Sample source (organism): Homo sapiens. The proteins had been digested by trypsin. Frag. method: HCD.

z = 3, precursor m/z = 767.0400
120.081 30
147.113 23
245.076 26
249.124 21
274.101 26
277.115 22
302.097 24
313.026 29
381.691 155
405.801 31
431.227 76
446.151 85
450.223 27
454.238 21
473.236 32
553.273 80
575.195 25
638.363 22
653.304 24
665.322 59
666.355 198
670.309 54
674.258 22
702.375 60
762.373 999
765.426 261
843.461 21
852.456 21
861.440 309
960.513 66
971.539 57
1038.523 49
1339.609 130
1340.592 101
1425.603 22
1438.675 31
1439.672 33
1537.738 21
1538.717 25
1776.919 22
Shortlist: {"HSGSLALVSADGDEVVPSQSTSR": "90%"}
Formula: C94H155N29O38
Monoisotopic mass: 2298.1088 Da
Backbone bonds with an ion: 9 of 22
From protein: Low-density lipoprotein receptor-related protein 12 (LRP12, Q9Y561)
Species: Homo sapiens
Fragment matches:
int DE 245.076
int SAD 274.101
int GDE 302.097
y7++ 381.691
y8++ 431.227
b6 553.273
a7 638.363
y6 665.322
b7 666.355
b14++ 670.309
y7 762.373
b8 765.426
b9 852.456
y8 861.440
y9 960.513
b11 1038.523
b14 1339.609
b15 1438.675
b15 13C 1439.672
b16 1537.738